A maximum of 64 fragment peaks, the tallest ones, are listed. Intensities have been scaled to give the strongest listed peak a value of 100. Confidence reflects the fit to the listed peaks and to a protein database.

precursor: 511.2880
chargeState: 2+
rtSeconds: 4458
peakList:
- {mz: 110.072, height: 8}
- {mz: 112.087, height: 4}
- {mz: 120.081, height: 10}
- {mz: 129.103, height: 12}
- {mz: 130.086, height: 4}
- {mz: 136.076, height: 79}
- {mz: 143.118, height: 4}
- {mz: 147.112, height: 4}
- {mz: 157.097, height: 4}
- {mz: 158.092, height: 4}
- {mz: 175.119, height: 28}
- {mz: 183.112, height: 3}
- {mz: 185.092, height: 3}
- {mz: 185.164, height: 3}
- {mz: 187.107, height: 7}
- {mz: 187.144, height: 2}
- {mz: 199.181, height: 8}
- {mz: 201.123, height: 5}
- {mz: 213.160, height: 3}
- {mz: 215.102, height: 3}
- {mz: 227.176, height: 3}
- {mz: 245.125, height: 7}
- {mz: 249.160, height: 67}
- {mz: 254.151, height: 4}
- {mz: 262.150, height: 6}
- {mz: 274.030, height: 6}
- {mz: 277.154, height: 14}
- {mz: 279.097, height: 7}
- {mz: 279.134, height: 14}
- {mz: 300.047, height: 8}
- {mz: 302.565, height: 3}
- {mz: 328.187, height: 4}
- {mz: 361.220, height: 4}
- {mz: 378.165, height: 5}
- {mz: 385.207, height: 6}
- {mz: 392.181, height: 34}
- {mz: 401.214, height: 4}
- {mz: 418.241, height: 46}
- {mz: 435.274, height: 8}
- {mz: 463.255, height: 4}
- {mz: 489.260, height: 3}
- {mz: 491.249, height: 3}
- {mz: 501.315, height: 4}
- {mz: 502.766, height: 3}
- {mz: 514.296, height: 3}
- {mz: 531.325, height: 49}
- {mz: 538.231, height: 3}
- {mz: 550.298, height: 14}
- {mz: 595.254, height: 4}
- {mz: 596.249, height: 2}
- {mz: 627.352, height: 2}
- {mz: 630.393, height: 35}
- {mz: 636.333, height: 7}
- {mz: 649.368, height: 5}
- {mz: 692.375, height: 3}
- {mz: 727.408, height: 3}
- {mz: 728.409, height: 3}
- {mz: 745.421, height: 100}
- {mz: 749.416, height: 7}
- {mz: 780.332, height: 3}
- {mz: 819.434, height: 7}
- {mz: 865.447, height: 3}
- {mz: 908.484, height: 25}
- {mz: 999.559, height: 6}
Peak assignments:
* 175.119 = y1 +R
* 262.150 = y2 +S
* 361.220 = y3 +V
* 418.241 = y4 +G
* 531.325 = y5 +L
* 630.393 = y6 +V
* 745.421 = y7 +D
* 908.484 = y8 +Y
* 277.154 = b2 +LY
* 392.181 = b3 +D
* 491.249 = b4 +V
* 158.092 = y1-NH3
* 245.125 = y2-NH3
* 401.214 = y4-NH3
* 514.296 = y5-NH3
* 727.408 = y7-H2O
* 249.160 = a2
* 463.255 = a4
* 129.103 = int. GV-CO
* 157.097 = int. GV
* 185.164 = int. VL-CO
* 187.107 = int. VS
* 213.160 = int. VL
* 215.102 = int. DV
* 279.097 = int. YD
* 328.187 = int. DVL
* 378.165 = int. YDV
* 385.207 = int. DVLG
* 112.087 = imm(R-NH3)
* 136.076 = imm(Y)
Likeliest peptide: LYDVLGVSR
Confidence: very strong, 99%
Could also be: none in contention
Modifications: none; Calculated monoisotopic mass: 1020.5604 Da; Mass error: +1.0 ppm; Share of listed intensity explained: 77%; Bond coverage: 8 of 8; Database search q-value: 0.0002; Residues whose order the peaks leave open: none

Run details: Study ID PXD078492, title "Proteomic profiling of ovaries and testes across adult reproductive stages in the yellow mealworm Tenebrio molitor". Material from Tenebrio molitor was analysed. Conditions of this sample: material: ovary; time: 1 days post-eclosion. Protein digestion was performed with trypsin. The mass spectrometer used was Q Exactive HF, with HCD as the fragmentation method.